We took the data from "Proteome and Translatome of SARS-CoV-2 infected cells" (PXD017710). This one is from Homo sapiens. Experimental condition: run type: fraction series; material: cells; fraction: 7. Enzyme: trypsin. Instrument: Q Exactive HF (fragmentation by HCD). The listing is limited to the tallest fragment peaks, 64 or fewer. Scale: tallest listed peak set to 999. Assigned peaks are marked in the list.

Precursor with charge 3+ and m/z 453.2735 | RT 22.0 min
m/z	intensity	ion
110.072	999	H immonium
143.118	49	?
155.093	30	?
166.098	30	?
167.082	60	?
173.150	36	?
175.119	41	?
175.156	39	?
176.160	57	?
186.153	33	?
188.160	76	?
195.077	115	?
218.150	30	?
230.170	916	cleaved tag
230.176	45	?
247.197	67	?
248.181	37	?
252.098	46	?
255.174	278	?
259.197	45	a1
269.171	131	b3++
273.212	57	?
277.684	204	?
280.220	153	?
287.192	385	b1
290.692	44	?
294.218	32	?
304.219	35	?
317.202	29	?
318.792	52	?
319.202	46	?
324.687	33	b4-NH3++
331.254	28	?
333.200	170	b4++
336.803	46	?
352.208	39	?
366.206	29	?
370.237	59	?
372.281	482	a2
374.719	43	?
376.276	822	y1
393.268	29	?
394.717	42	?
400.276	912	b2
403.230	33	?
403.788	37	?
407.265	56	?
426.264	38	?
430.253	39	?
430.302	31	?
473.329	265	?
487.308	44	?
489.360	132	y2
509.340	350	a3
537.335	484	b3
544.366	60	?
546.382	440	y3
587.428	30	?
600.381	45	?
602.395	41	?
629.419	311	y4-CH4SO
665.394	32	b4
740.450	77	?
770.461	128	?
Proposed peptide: [TMT6plex]-GLHQM[Oxidation]GIK[TMT6plex]
Est. probability: 0.99
Modified residues: a TMT 6/10/11-plex tag on the N-terminus, oxidation on M5 and a TMT 6/10/11-plex tag on K8 | Matched intensity: 69% | Cleavages seen: 7 of 7 | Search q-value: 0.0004 | Protein: Filamin-C (FLNC, Q14315) | Species: Homo sapiens